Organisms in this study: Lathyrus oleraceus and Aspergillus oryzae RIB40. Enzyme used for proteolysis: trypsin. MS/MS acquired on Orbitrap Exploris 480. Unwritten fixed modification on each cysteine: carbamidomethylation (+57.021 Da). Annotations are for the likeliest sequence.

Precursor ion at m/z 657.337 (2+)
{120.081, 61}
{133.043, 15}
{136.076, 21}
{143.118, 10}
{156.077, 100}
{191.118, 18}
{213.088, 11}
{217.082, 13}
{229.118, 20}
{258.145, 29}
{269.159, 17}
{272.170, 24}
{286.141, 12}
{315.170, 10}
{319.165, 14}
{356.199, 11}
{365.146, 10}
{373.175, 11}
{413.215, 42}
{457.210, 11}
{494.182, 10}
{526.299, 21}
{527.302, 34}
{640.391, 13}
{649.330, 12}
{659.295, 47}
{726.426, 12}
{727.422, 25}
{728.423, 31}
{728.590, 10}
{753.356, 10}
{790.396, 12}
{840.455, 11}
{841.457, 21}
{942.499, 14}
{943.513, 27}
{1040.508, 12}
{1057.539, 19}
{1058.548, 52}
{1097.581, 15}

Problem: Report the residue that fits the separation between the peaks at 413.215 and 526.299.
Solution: Here the gap is 113.084, a match for leucine or isoleucine (L/I) with its residue mass of 113.084.

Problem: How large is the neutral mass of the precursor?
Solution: 1312.659 Da, which is the difference m/z − 1.00728 multiplied by 2.

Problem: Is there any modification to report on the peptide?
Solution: Modifications to report: none.

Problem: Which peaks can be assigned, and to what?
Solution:
y1	156.077
b3	258.145
y2	269.159
int(GLD)	286.141
y3	356.199
b4	373.175
y4	413.215
y5	526.299
y7	726.426
y8	840.455

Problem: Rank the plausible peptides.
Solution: SGLDTNSLLGSIH
Confidence: 99%

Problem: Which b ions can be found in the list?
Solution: b3 and b4.

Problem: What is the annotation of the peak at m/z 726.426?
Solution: mz=726.426; ion=y7; description=the last 7 residues (SLLGSIH), charge 1+

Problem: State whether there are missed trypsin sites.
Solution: No missed cleavages.